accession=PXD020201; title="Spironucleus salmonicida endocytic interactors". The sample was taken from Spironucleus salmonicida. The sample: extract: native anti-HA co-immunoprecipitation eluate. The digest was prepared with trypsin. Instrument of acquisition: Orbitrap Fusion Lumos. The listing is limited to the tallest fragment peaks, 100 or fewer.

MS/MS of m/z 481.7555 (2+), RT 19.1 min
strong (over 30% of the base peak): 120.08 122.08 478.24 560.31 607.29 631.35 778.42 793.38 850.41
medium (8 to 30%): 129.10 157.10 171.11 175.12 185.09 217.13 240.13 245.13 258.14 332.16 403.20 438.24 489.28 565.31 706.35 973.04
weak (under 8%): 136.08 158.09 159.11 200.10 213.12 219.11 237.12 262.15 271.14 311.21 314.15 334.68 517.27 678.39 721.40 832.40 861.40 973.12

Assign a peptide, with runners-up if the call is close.
SPFAAQVSR
How sure: 0.99

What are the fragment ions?
120.08 immonium F
157.10 a2
158.09 y1-NH3
175.12 y1
185.09 b2
200.10 internal AQ
219.11 internal FA
245.13 y2-NH3
262.15 y2
271.14 internal AAQ
314.15 b3-H2O
332.16 b3
403.20 b4
438.24 y8++
489.28 y4
560.31 y5
631.35 y6
778.42 y7

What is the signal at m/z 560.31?
The ion observed at m/z 560.31 is y5. It represents the last 5 residues (AQVSR), charge 1+.

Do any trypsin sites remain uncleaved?
No.